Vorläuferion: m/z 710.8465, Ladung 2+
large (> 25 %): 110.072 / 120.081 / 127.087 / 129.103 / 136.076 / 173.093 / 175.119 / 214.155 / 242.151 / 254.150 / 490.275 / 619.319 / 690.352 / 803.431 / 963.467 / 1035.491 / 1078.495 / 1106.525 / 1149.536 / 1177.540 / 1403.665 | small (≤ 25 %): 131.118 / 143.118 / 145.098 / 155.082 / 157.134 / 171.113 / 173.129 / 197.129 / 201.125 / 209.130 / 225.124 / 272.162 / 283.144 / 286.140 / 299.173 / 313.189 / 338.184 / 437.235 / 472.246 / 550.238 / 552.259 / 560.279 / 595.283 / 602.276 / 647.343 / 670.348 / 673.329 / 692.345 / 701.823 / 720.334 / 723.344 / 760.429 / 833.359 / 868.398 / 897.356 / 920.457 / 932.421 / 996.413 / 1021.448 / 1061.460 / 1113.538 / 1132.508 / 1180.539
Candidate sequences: {"ATVADC(cam)LAESGK(carb)R": "90%"}
Mods: carbamidomethylation on C6 and carbamylation on K12; Calculated mass: 1419.6776 Da; Mass error: +0.6 ppm; Matched intensity: 41%; Bond coverage: 9 of 12; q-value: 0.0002; Protein: UDP-N-acetyl-D-mannosamine dehydrogenase (wecC, A0A7H8UAI8); Organism: Enterobacter cloacae; Measured neutral mass: 1419.678 Da; Order taken from the database: A1-T2, S10-K12
Fragment assignments: 254.150 = b_3-H2O, 690.352 = y_6, 175.119 = y_1, 1149.536 = y_10, 963.467 = y_8, 490.275 = y_4, 1078.495 = y_9, 803.431 = y_7, 619.319 = y_5, 173.093 = b_2, 1132.508 = y_10-NH3, 272.162 = b_3, 673.329 = y_6-NH3, 155.082 = b_2-H2O, 1061.460 = y_9-NH3, 286.140 = internal VAD, 145.098 = a_2

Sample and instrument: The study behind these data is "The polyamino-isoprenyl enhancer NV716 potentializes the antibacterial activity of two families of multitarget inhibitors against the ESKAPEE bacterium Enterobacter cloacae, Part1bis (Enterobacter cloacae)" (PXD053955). Source species: Enterobacter cloacae. Conditions of this sample: strain: ATCC 23355; material: cell lysate; extract: streptavidin enrichment of click-labelled proteins. Proteolysis was carried out with trypsin. The instrument was Q Exactive Plus. Fragment peaks have been charge-reduced to 1+ wherever their charge could be determined.